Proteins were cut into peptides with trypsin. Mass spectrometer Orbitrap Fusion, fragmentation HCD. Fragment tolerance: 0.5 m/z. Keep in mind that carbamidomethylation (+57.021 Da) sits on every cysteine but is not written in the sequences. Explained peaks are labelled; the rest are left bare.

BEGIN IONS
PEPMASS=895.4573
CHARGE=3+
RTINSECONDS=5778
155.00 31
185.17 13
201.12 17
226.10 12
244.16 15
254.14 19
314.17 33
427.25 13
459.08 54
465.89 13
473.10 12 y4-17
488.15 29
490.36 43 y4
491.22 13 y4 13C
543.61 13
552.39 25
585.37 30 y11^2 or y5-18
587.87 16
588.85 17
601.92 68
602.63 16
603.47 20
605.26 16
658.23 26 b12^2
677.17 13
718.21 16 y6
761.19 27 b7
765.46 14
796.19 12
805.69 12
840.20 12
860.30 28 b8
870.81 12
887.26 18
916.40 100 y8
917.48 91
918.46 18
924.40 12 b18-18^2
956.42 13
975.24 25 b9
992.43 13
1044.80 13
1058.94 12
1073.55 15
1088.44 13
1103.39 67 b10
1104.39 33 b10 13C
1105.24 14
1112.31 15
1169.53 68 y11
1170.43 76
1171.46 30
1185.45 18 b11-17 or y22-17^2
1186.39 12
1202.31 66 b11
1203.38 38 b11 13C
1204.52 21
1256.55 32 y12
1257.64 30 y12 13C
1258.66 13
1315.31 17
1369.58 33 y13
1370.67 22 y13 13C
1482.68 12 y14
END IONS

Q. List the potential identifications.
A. NPSGEEM[+15.9949]VDQVIISPGVPTDLPFVK
Assignment confidence: 0.98

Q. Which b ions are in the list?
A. b7, b8, b9, b10, b11 and b12.

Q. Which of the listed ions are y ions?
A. y4, y6, y8, y11, y12, y13 and y14.

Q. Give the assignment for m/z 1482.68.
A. Ion: y14. m/z: 1482.68. Corresponds to the last 14 residues (IISPGVPTDLPFVK), charge 1+.